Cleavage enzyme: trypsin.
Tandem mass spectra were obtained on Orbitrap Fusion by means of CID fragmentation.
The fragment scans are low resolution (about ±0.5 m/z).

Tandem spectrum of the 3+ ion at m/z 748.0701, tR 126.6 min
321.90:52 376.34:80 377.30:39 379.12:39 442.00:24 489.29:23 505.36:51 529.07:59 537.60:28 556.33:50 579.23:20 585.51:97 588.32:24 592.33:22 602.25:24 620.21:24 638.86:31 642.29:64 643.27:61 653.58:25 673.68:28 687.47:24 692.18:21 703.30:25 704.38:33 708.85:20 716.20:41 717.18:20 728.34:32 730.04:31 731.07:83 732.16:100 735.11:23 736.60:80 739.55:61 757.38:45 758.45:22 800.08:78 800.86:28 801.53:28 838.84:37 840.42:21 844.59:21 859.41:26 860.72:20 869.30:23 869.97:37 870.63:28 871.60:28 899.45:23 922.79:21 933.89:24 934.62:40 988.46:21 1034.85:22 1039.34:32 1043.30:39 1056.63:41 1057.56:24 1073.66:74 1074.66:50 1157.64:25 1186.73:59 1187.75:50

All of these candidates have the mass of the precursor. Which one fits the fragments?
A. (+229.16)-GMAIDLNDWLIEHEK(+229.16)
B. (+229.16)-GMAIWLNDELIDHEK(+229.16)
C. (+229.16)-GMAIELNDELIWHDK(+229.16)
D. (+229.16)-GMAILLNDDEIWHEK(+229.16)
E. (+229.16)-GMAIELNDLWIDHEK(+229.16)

E, namely (+229.16)-GMAIELNDLWIDHEK(+229.16). Matching b and y ions: 10 for A, 13 for B, 9 for C, 9 for D and 19 for E.

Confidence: 99%
What each peak is:
321.90	y3++
376.34	y1
489.29	b3
505.36	y2
537.60	b8++
585.51	y7++
642.29	y3
757.38	y4
758.45	y4 13C
844.59	b6
860.72	b13-H2O++
870.63	y5
933.89	b14++
1056.63	y6
1057.56	y6 13C
1073.66	b8
1074.66	b8 13C
1186.73	b9
1187.75	b9 13C